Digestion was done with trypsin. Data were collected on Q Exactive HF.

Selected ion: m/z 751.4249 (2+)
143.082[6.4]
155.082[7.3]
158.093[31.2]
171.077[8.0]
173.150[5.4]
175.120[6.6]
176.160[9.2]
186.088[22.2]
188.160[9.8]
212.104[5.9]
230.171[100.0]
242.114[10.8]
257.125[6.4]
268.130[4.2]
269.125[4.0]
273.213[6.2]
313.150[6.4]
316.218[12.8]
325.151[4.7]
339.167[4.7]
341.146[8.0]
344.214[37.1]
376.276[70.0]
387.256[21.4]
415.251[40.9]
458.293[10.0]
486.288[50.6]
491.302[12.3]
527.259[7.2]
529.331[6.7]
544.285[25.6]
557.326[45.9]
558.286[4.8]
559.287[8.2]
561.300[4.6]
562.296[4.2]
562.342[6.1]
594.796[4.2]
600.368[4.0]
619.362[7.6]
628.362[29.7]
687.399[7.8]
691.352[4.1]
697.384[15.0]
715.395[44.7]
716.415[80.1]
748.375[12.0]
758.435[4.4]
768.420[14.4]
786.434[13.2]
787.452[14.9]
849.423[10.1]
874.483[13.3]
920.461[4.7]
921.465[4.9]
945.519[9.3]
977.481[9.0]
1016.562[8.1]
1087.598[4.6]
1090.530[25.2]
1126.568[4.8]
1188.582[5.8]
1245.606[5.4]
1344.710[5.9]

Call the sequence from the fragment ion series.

The precursor ion at m/z 751.4249 carries charge 2+, so its neutral mass is 1500.835 Da.

Beginning at water plus a proton (19.018), read the y ions from the C-terminus:
y1 376.276: +357.258 = K(+229.16)
y2 491.302: +115.026 = D
y3 562.342: +71.040 = A
y4 619.362: +57.020 = G
y5 716.415: +97.053 = P
y6 787.452: +71.037 = A
y7 874.483: +87.031 = S
y8 945.519: +71.036 = A
y9 1016.562: +71.043 = A
y10 1087.598: +71.036 = A
Gap between the last y ion and the whole peptide (MH+): 414.24 = a gap that fits A + N, or G + Q, after taking off the terminal +229.16 (order open)

The b series is read from the N-terminus and starts from a proton (1.007):
b1 344.214: +343.207 = N with the terminal +229.16
b2 415.251: +71.037 = A
b3 486.288: +71.037 = A
b4 557.326: +71.038 = A
b5 628.362: +71.036 = A
b6 715.395: +87.033 = S
b7 786.434: +71.039 = A
b 1126.568: +340.134 = a gap (residues unknown)
Delta (MH+ - H2O - last b): 357.26 = K(+229.16)

So the match is [+229.1629]-NAAAASAPGADK[+229.1629], and its mass works out to 1500.830 Da.

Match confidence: 99%
Peak annotations:
- y1, 376.276
- y2, 491.302
- y3, 562.342
- y4, 619.362
- y5, 716.415
- y6, 787.452
- y7, 874.483
- y8, 945.519
- y9, 1016.562
- y10, 1087.598
- b1, 344.214
- b2, 415.251
- b3, 486.288
- b4, 557.326
- b5, 628.362
- b6, 715.395
- b7, 786.434
- b11, 1126.568
- b6-18, 697.384
- b7-18, 768.420
- a1, 316.218
- a2, 387.256
- a3, 458.293
- a4, 529.331
- a5, 600.368
- a6, 687.399
- a7, 758.435
- int. AA, 143.082
- int. PG, 155.082
- int. SAPG, 313.150
- int. PGAD, 341.146
- intact tag, 230.171